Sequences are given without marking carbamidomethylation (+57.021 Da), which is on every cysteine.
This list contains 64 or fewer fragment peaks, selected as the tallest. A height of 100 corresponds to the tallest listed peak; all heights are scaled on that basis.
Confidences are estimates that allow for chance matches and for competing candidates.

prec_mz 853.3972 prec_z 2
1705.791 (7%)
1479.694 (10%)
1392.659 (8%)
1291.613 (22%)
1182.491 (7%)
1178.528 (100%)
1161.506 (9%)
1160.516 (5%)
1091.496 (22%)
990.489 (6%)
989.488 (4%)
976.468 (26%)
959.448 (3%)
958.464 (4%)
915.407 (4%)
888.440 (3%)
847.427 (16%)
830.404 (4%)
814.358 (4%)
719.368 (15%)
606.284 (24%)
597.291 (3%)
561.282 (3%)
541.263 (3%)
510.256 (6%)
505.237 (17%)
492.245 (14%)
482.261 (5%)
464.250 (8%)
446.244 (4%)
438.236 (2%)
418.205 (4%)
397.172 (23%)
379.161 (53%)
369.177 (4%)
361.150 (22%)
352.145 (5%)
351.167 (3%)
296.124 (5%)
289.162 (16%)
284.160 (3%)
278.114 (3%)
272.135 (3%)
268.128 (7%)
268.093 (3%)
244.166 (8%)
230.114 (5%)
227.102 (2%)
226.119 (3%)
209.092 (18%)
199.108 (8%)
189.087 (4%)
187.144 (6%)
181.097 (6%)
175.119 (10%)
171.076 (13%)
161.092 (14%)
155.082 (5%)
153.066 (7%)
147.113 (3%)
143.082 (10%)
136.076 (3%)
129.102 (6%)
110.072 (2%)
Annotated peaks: int. ST-CO 161.092 | int. ST-H2O 171.076 | y1 175.119 | int. ST 189.087 | a2 199.108 | b2-H2O 209.092 | b2 227.102 | y2-NH3 272.135 | y2 289.162 | b3-H2O 296.124 | b4-H2O 397.172 | y3 418.205 | y4 505.237 | b5-H2O 510.256 | b6-H2O 597.291 | y5 606.284 | y6 719.368 | y7-NH3 830.404 | y7 847.427 | y8-H2O 958.464 | y8-NH3 959.448 | y8 976.468 | y9 1091.496 | y10-H2O 1160.516 | y10-NH3 1161.506 | y10 1178.528 | y11 1291.613 | y12 1392.659 | y13 1479.694 | precursor 1705.791
Candidates:
#1 EPSTISDEQLTSENR (0.99)
PTMs: none
Elemental formula: C68H112N20O31
Calculated mass: 1704.7802 Da
Mass error: -0.2 ppm
Bonds covered: 13 of 14
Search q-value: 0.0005
Protein's organism: Spodoptera frugiperda
Precursor neutral mass: 1704.780 Da

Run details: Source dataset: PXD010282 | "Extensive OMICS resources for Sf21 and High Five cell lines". Species in the dataset: Spodoptera frugiperda and Trichoplusia ni. Experimental condition: strain: Sf21; material: cells; extract: tryptic peptides, high pH reversed-phase prefractionated; method: MaxQuant Andromeda peak list, HCD FTMS. Protein digestion was performed with trypsin. Charge deconvolution was applied to those fragments whose charge was readable.